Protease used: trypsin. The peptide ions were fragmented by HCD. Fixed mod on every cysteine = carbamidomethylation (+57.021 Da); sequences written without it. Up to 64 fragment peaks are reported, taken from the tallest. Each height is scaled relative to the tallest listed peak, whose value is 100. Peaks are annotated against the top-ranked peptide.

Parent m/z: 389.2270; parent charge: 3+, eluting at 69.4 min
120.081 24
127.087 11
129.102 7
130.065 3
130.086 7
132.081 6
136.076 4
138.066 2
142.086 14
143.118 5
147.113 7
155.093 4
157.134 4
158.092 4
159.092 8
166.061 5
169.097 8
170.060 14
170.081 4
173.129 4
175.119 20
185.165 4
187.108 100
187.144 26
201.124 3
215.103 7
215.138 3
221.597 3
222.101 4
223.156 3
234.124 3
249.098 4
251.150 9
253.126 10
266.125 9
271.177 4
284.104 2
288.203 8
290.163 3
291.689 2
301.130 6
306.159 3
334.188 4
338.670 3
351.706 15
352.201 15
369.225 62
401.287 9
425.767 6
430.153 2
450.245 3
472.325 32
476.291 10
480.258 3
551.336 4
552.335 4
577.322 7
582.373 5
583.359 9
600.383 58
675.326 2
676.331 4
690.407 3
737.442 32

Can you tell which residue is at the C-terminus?
R, arginine.

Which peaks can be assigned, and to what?
175.119: y(1) +R; 288.203: y(2) +L; 401.287: y(3) +L; 472.325: y(4) +A; 600.383: y(5) +Q; 737.442: y(6) +H; 369.225: y(6) 2+; 425.767: y(7) 2+ +L; 476.291: y(8) 2+ +T; 215.103: b(2) +DV; 158.092: y(1)-NH3; 271.177: y(2)-NH3; 583.359: y(5)-NH3; 187.108: a(2); 173.129: internal-VT-CO; 187.144: internal-TL-CO; 201.124: internal-VT; 215.138: internal-TL; 223.156: internal-LH-CO; 251.150: internal-LH; 266.125: internal-HQ; 334.188: internal-TLH-H2O; 352.201: internal-TLH; 450.245: internal-LHQA; 480.258: internal-TLHQ

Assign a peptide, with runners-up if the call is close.
DVTLHQALLR, very high, 99%

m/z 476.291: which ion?
At m/z 476.291: y(8) 2+, corresponding to the last 8 residues (TLHQALLR), charge 2+.